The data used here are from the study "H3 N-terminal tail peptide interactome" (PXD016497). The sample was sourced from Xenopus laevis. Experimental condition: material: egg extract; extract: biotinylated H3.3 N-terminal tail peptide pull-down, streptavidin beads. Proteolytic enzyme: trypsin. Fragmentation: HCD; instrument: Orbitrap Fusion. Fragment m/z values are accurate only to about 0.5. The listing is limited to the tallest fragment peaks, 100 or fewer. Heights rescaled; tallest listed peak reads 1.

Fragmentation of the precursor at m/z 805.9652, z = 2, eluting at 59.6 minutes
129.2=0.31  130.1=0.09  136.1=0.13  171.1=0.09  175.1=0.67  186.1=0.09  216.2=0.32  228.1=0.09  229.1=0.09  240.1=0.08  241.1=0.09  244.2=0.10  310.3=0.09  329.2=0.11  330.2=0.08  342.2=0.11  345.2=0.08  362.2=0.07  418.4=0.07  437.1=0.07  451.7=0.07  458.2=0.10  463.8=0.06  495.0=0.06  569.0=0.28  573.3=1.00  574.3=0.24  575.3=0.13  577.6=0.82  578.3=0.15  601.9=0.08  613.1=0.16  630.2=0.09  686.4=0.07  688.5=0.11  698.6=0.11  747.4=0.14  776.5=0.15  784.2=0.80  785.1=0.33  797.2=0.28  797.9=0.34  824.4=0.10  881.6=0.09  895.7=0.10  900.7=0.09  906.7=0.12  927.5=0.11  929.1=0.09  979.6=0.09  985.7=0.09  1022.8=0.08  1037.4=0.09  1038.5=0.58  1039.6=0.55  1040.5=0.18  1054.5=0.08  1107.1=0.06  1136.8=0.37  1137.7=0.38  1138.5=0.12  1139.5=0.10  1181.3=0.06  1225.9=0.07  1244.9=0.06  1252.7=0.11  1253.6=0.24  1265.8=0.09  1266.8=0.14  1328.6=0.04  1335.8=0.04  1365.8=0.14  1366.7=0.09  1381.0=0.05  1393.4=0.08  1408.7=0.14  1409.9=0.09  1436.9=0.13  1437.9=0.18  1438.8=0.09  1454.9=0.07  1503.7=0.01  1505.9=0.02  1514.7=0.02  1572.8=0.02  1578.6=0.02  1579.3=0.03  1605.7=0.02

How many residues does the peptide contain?
Number of residues: 14.

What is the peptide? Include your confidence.
TNIEPLRVDTLIAR
Estimated confidence: 99%
Other possibilities: none

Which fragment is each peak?
175.1	y1
216.2	b2
228.1	y2-H2O
229.1	y2-NH3
329.2	b3
342.2	y3-NH3
458.2	b4
573.3	y5
574.3	y5 isotope
577.6	y10++
688.5	y6
698.6	y12++
797.2	precursor-H2O++
797.9	precursor-NH3++
824.4	b7
1038.5	b9
1252.7	b11
1365.8	b12
1366.7	b12 isotope
1436.9	b13

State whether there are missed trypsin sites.
It contains 1, located after R7.

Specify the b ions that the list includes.
b2, b3, b4, b7, b9, b11, b12 and b13.

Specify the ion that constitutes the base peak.
m/z 573.3 is labelled y5, which refers to the last 5 residues (TLIAR), charge 1+.

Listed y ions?
y1, y5, y6, y10 and y12.